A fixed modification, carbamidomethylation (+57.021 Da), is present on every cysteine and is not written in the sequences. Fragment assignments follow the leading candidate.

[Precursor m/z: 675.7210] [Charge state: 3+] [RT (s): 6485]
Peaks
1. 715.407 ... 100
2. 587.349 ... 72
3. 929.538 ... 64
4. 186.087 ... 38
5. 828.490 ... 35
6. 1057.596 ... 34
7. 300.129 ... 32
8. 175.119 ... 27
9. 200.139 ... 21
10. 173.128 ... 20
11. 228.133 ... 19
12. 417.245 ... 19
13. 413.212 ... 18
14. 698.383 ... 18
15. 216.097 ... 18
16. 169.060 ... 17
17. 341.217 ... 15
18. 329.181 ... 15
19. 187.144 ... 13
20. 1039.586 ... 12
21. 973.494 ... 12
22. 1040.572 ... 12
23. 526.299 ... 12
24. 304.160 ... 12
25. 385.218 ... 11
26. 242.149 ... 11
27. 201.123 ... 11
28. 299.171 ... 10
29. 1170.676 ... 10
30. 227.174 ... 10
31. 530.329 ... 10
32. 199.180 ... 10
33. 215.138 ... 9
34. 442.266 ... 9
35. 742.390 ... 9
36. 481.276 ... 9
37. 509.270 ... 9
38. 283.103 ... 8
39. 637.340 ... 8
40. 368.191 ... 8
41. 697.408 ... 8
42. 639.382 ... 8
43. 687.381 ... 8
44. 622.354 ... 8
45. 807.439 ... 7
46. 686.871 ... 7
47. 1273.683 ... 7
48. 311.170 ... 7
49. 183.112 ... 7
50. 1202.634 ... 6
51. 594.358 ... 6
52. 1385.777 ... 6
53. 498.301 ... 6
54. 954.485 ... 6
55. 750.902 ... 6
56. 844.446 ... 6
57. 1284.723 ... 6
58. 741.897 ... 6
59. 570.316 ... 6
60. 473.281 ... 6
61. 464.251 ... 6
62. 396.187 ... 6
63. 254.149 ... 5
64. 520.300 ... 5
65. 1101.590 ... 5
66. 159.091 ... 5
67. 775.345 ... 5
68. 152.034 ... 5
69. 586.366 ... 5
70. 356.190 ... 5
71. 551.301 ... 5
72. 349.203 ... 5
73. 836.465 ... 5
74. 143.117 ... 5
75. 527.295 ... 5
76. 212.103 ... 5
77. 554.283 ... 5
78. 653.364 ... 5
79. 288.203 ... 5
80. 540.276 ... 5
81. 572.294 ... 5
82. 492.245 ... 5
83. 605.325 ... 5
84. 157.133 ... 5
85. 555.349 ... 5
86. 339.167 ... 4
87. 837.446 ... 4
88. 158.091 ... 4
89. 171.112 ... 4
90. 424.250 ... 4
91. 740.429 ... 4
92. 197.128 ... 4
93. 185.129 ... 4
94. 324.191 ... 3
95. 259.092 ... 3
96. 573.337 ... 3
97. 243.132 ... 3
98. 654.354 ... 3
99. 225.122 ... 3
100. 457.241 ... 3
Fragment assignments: 175.119 y1; 304.160 y2; 417.245 y3; 530.329 y4; 587.349 y5; 715.407 y6; 828.490 y7; 929.538 y8; 1057.596 y9; 1170.676 y10; 1284.723 y11; 1385.777 y12; 186.087 b2; 300.129 b3; 413.212 b4; 526.299 b5; 639.382 b6; 740.429 b7; 698.383 y6-NH3; 349.203 y6-H2O 2+; 1039.586 y9-H2O; 1040.572 y9-NH3; 520.300 y9-H2O 2+; 169.060 b2-NH3; 283.103 b3-NH3; 396.187 b4-NH3; 509.270 b5-NH3; 622.354 b6-NH3; 836.465 b8-H2O; 837.446 b8-NH3; 158.091 a2; 385.218 a4; 498.301 a5; 143.117 GI-CO internal; 171.112 GI internal; 187.144 LT-CO internal; 197.128 LT-H2O internal; 199.180 LL-CO internal; 200.139 NL-CO internal; 215.138 LT internal; 216.097 TN internal; 225.122 LE-H2O internal; 227.174 LL internal; 228.133 NL internal; 242.149 LQ internal; 243.132 LE internal; 299.171 IQG internal; 311.170 LTN-H2O internal; 329.181 LTN internal; 341.217 NLL internal; 356.190 QNL internal; 442.266 LLTN internal; 457.241 TNLQ internal
Candidates:
1) GQNLLLTNLQTIQGILER picked at isotope +1 [0.90]
Modified residues: none
Molecular formula: C88H154N26O28
Monoisotopic mass: 2023.1426 Da
Bonds covered: 16 of 17
Species: Homo sapiens
Neutral mass: 2024.141 Da (M+1 peak)
Residues the ladder does not order: G1-Q2

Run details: This one is from Homo sapiens. The digestion used trypsin. Precursors were fragmented using HCD.